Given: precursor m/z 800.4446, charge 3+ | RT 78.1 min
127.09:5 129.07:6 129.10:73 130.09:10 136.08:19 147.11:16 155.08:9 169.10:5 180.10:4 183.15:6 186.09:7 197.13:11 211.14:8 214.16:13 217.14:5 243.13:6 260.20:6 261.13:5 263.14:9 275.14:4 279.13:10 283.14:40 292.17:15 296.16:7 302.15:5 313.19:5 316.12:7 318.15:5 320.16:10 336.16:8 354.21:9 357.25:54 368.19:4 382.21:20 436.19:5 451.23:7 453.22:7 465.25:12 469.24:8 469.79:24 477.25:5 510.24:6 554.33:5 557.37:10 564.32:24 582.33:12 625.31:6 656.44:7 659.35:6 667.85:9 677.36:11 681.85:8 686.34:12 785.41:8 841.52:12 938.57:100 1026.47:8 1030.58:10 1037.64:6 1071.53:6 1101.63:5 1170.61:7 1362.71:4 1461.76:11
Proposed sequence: YKGQSIKEGEELVPGQVSIPLK
Confidence: 0.99
Other contenders: n/a
Formula: C108H179N27O34 | Calculated monoisotopic mass: 2398.3108 Da | Error: +0.5 ppm | Intensity explained: 70% | Backbone bonds with an ion: 12 of 21 | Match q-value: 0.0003 | Neutral mass: 2398.312 Da
Fragment matches: int PG-CO at 127.09, y1-H2O+ at 129.10, y1-NH3+ at 130.09, immonium Y at 136.08, y1+ at 147.11, int PG at 155.08, int IP-CO at 183.15, int GQ at 186.09, int VP at 197.13, int IP at 211.14, int EL at 243.13, y2+ at 260.20, b2-NH3+ at 275.14, int PGQ at 283.14, b2+ at 292.17, int EGE at 316.12, y3+ at 357.25, int VPGQ at 382.21, int PGQVS at 469.24, y9++ at 469.79, b4+ at 477.25, y5+ at 557.37, int PGQVSI at 582.33, b11++ at 625.31, y6+ at 656.44, b6-H2O+ at 659.35, b6+ at 677.36, b12++ at 681.85, y8+ at 841.52, y9+ at 938.57, y10+ at 1037.64, b12+ at 1362.71, b13+ at 1461.76

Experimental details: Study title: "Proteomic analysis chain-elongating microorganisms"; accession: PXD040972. Sample details: organism: Clostridium kluyveri-dominated enrichment culture; material: cell pellet; medium: mineral medium. Protein cleavage by trypsin. Which instrument and fragmentation? Q Exactive and HCD.